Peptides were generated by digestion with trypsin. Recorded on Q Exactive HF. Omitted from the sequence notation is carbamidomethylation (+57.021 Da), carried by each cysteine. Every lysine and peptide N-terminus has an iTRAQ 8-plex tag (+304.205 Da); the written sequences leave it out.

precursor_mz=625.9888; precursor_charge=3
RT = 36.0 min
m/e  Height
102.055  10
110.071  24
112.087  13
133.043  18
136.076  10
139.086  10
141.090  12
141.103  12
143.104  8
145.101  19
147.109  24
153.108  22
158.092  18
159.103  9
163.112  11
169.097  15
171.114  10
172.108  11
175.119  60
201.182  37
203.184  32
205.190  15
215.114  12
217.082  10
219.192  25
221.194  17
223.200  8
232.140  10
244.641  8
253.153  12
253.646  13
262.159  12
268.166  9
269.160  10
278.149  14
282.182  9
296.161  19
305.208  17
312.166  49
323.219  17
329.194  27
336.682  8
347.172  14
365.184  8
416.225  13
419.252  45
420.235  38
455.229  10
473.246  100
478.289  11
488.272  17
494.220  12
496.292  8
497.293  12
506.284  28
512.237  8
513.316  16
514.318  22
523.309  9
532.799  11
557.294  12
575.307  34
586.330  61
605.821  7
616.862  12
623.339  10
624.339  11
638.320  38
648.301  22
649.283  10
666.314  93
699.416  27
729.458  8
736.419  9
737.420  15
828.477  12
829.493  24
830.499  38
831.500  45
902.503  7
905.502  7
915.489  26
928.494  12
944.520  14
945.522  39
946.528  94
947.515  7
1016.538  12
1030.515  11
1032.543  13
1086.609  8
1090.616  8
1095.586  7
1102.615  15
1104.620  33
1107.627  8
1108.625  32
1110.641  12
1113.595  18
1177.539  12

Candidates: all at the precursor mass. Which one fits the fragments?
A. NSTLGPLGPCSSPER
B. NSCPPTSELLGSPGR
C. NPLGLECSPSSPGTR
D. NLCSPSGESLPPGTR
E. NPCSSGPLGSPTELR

B fits best. Matched ions (b and y): 3 for A, 16 for B, 2 for C, 2 for D and 4 for E.

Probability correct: 99%
What each peak is: imm. E = 102.055, imm. R-NH3 = 112.087, imm. C(cam) = 133.043, y1-NH3 = 158.092, y1 = 175.119, y2-NH3 = 215.114, y2 = 232.140, int PPT-H2O = 278.149, int PPT = 296.161, y3-NH3 = 312.166, y3 = 329.194, y4 = 416.225, b1 = 419.252, y5-H2O = 455.229, y5 = 473.246, a2 = 478.289, b2-H2O = 488.272, b2 = 506.284, int PPTSE = 512.237, y11^2 = 557.294, y6 = 586.330, y12^2 = 605.821, a3 = 638.320, b3-H2O = 648.301, b3-NH3 = 649.283, b3 = 666.314, y7 = 699.416, y9 = 915.489, y10 = 1016.538, y11-H2O = 1095.586, y11 = 1113.595, b8 = 1177.539